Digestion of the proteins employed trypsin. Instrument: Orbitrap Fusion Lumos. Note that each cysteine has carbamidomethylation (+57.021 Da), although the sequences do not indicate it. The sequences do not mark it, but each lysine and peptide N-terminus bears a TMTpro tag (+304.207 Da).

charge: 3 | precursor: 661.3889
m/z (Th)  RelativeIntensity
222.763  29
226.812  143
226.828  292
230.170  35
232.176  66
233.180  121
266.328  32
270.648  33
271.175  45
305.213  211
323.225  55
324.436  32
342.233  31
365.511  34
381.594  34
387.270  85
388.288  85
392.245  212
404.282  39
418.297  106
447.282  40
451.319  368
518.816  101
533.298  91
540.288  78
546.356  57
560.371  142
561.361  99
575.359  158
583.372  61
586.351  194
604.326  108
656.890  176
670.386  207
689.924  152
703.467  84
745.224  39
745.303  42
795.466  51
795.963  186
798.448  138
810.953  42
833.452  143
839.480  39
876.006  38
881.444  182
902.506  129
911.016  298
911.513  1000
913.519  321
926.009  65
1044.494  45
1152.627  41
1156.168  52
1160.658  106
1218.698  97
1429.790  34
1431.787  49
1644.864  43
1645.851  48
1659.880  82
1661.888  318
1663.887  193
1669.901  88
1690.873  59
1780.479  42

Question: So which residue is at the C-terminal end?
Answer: Arginine, symbol R.

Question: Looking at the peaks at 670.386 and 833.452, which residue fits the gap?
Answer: That is a gap of 163.066, so it matches tyrosine (Y) (residue mass 163.063).

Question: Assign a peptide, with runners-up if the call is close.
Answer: SPDKIYPGQ[Deamidated]VLR
Assignment confidence: 95%
Also possible: n/a

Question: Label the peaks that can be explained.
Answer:
y3	387.270
y6	670.386
y7	833.452
y9^2	689.924
y11^2	795.963
b1	392.245
b3	604.326
b4^2	518.816
b5^2	575.359
b6^2	656.890
b9^2	798.448
y2-17	271.175
tag ion	305.213

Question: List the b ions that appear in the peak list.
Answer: b1, b3, b4, b5, b6 and b9.

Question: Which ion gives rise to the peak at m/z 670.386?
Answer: What appears at m/z 670.386 is y6, namely the last 6 residues (PGQVLR), charge 1+.

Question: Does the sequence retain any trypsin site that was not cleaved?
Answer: 1 found, after K4.

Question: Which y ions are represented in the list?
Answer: y3, y6, y7, y9 and y11.